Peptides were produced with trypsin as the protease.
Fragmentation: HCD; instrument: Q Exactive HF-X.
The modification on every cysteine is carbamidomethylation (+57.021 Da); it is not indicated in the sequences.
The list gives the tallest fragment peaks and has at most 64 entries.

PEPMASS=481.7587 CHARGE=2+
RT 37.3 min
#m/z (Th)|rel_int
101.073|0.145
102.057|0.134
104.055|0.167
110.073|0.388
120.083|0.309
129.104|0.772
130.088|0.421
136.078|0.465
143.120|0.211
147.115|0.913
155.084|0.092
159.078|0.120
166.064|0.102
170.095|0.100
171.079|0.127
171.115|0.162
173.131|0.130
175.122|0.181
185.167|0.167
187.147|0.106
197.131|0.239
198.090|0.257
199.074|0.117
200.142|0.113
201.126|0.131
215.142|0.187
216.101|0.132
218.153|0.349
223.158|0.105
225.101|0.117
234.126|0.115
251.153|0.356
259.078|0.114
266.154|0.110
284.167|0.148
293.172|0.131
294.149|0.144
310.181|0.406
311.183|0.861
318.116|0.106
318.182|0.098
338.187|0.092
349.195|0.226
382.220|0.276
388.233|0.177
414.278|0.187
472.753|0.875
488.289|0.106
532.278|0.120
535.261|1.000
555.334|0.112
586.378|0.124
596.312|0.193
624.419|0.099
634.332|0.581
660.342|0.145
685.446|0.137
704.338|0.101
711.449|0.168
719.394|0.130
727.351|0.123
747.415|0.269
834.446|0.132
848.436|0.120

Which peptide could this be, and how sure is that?
QSIVGEMAK (almost certain)

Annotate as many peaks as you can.
101.073: a(1)
102.057: E immonium
104.055: M immonium
129.104: y(1)-H2O
130.088: y(1)-NH3
147.115: y(1)
198.090: b(2)-H2O
199.074: b(2)-NH3
200.142: y(2)-H2O
201.126: y(2)-NH3
216.101: b(2)
218.153: y(2)
318.116: internal-GEM
349.195: y(3)
472.753: p-H2O²⁺
535.261: y(5)
596.312: b(6)-H2O
634.332: y(6)
727.351: b(7)-H2O
747.415: y(7)
834.446: y(8)

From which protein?
6-phospho-beta-glucosidase (RAK27_07060, A0AAW9JP56, Carnobacterium maltaromaticum), residues 48 to 56.